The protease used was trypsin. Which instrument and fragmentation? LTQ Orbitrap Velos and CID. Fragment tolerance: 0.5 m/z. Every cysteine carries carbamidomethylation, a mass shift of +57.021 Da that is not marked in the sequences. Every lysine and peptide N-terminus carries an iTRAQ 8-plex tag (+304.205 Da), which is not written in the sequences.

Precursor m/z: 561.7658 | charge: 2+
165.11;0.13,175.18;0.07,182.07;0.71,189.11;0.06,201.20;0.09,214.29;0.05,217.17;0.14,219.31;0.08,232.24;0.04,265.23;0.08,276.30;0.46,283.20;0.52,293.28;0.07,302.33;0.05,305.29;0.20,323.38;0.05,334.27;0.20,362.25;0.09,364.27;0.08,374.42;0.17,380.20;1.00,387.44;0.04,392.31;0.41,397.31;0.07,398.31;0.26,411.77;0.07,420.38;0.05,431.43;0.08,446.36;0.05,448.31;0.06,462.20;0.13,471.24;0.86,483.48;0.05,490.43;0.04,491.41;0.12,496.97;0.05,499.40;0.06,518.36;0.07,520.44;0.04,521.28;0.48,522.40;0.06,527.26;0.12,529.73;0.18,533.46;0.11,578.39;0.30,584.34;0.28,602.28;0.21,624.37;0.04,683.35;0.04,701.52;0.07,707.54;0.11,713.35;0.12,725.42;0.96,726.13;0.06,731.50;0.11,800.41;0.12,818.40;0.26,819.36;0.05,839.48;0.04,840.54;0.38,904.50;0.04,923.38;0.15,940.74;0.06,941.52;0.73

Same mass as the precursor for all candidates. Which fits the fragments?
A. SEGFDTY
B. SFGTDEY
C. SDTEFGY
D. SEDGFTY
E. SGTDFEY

A - SEGFDTY.

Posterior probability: 99%
Fragment ions: y(1) at 182.07 | y(2) at 283.20 | y(3) at 398.31 | y(5) at 602.28 | y(6) at 731.50 | b(1) at 392.31 | b(2) at 521.28 | b(3) at 578.39 | b(4) at 725.42 | b(5) at 840.54 | b(6) at 941.52 | y(1)-17 at 165.11 | y(2)-18 at 265.23 | y(3)-18 at 380.20 | y(4)-18 at 527.26 | y(5)-18 at 584.34 | y(6)-18 at 713.35 | a(1) at 364.27 | b(2) isotope at 522.40